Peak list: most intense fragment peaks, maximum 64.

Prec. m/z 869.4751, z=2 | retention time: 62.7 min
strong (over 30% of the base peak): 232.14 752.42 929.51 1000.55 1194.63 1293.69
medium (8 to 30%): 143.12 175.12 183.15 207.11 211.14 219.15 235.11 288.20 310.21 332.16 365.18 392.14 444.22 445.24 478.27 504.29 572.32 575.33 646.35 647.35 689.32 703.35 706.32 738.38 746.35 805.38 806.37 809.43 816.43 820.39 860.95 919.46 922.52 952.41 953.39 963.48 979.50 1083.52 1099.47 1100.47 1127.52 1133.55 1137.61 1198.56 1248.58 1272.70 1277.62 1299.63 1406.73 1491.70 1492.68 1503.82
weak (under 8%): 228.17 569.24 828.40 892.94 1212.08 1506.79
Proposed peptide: AYPLVGHALLMKPDGR
Estimated confidence: 99%
Calculated monoisotopic mass: 1736.9396 Da; Mass error: -2.3 ppm; Cleavages seen: 13 of 15; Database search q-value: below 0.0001; Order not shown by the fragments: A1-Y2, P13-D14
Peak assignments: 175.12 = y1, 183.15 = internal PL-CO, 207.11 = a2, 211.14 = internal PL, 232.14 = y2, 235.11 = b2, 310.21 = internal PLV, 332.16 = b3, 444.22 = y4, 445.24 = b4, 504.29 = internal PLVGH, 572.32 = y5, 575.33 = internal PLVGHA, 647.35 = y12^2, 703.35 = y6, 738.38 = b7, 752.42 = y14^2, 809.43 = b8, 816.43 = y7, 860.95 = precursor-NH3^2, 922.52 = b9, 929.51 = y8, 1000.55 = y9, 1137.61 = y10, 1194.63 = y11, 1293.69 = y12, 1503.82 = y14, 1506.79 = b14

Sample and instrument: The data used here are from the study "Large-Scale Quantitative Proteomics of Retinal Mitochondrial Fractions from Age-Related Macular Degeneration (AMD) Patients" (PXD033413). The sample material stems from Homo sapiens. The digest was prepared with trypsin. The spectra were recorded on Orbitrap Fusion Lumos.